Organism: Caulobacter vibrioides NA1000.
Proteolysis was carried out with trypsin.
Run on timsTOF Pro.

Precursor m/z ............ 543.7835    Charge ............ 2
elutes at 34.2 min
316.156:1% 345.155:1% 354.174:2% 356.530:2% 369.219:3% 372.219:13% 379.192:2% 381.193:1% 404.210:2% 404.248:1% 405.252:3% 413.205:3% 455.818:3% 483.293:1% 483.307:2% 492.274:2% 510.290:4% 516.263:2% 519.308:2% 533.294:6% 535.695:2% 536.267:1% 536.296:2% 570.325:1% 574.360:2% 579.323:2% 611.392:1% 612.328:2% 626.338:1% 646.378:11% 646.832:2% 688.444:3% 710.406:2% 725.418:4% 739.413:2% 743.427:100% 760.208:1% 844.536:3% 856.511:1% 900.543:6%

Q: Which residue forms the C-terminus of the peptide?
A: The residue is lysine (K).

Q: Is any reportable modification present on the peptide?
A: No modification to report.

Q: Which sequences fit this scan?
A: DDLPLEGLSK 0.99

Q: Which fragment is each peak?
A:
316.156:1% [a3] 345.155:1% [?] 354.174:2% [?] 356.530:2% [?] 369.219:3% [?] 372.219:13% [y7^2+] 379.192:2% [?] 381.193:1% [?] 404.210:2% [?] 404.248:1% [y4] 405.252:3% [?] 413.205:3% [?] 455.818:3% [?] 483.293:1% [?] 483.307:2% [?] 492.274:2% [?] 510.290:4% [PLEGL internal] 516.263:2% [y5-NH3] 519.308:2% [?] 533.294:6% [y5] 535.695:2% [?] 536.267:1% [b5-H2O] 536.296:2% [?] 570.325:1% [?] 574.360:2% [?] 579.323:2% [?] 611.392:1% [?] 612.328:2% [?] 626.338:1% [?] 646.378:11% [y6] 646.832:2% [?] 688.444:3% [?] 710.406:2% [?] 725.418:4% [y7-H2O] 739.413:2% [?] 743.427:100% [y7] 760.208:1% [?] 844.536:3% [?] 856.511:1% [y8] 900.543:6% [?]